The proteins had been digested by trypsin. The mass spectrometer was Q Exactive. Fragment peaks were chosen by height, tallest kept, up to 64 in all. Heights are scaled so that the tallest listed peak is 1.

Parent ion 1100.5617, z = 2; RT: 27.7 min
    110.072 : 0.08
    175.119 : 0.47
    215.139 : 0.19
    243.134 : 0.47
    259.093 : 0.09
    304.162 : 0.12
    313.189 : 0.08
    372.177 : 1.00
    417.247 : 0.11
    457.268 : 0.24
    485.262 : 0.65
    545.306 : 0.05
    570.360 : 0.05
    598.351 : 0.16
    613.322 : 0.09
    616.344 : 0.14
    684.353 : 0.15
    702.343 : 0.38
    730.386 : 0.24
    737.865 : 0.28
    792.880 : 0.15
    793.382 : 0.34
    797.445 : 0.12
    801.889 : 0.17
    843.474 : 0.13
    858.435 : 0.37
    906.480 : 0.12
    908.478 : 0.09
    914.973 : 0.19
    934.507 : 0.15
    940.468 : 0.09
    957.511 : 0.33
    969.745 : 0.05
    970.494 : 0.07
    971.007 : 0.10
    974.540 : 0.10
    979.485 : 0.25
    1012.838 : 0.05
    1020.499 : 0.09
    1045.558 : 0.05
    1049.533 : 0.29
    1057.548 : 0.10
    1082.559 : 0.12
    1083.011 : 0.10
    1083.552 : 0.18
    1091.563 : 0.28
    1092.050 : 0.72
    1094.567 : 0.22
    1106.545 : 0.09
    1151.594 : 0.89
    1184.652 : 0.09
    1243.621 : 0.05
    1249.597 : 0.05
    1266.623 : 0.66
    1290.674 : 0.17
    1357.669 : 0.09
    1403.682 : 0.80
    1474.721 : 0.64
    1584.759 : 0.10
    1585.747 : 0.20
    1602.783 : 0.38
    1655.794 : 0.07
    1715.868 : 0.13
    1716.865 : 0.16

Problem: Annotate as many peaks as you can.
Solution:
* 372.177 = b3
* 1151.594 = y10
* 1403.682 = y12
* 1092.050 = precursor-NH3²⁺
* 1266.623 = y11
* 485.262 = b4
* 1474.721 = y13
* 243.134 = b2
* 175.119 = y1
* 1602.783 = y14
* 702.343 = y12²⁺
* 858.435 = y15²⁺
* 793.382 = y14-NH3²⁺
* 957.511 = y8
* 1049.533 = b9
* 1091.563 = precursor-H2O²⁺
* 737.865 = y13²⁺
* 979.485 = y17²⁺
* 730.386 = y6
* 457.268 = a4
* 1094.567 = y9
* 1585.747 = y14-NH3
* 914.973 = y16²⁺
* 215.139 = a2
* 801.889 = y14²⁺
* 598.351 = b5
* 1716.865 = y15 isotope
* 934.507 = b8
* 792.880 = b14²⁺
* 616.344 = y5
* 843.474 = y7
* 1715.868 = y15
* 797.445 = b7
* 304.162 = y2
* 417.247 = y3
* 1584.759 = b14
* 1106.545 = b10
* 259.093 = internal-EE
* 1357.669 = b12
* 313.189 = internal-IQA
* 110.072 = immonium H
* 970.494 = y17-H2O²⁺
* 1655.794 = b15
* 545.306 = y4
* 1249.597 = y11-NH3
* 1243.621 = b11

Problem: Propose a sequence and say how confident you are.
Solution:
  LEEIIQAHDGHNLNAQLER [0.99]

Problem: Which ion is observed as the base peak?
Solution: m/z 372.177, ion b3, the first 3 residues (LEE), charge 1+.

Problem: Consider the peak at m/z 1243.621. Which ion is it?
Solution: m/z 1243.621 is labelled b11, which refers to the first 11 residues (LEEIIQAHDGH), charge 1+.

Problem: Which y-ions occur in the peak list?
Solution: y1, y2, y3, y4, y5, y6, y7, y8, y9, y10, y11, y12, y13, y14, y15, y16 and y17.

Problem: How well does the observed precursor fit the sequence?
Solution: The error is +2.5 ppm relative to the theoretical m/z of 1100.5589.